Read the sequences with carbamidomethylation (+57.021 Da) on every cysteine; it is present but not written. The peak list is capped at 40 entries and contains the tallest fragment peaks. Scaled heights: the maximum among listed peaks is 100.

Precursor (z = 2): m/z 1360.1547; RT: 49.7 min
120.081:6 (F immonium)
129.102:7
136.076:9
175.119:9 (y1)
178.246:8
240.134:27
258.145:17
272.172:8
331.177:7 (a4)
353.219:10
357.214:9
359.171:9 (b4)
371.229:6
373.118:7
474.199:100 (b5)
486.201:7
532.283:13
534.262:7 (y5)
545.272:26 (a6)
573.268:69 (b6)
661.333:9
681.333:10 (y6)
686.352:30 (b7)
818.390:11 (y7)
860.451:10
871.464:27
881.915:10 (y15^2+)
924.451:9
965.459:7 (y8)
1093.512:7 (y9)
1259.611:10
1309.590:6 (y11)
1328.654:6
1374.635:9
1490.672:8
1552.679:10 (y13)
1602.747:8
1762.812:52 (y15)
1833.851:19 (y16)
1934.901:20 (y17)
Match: (+26)-AGGFDVLVTAPIENSEQFHFSGQSR
Reliability: strong, 90%
Lower-ranked matches: none
Calculated monoisotopic mass: 2718.3038 Da
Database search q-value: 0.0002

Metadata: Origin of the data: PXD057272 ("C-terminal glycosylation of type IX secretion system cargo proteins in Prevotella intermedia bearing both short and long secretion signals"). The analysed material came from Prevotella intermedia ATCC 25611 = DSM 20706. Sample details: strain: ATCC 25611; medium: brain-heart infusion and tryptic soy broth with hemin, vitamin K and cysteine; time: 24 h growth. The protease here was trypsin. The measurements were made on Orbitrap Fusion Lumos.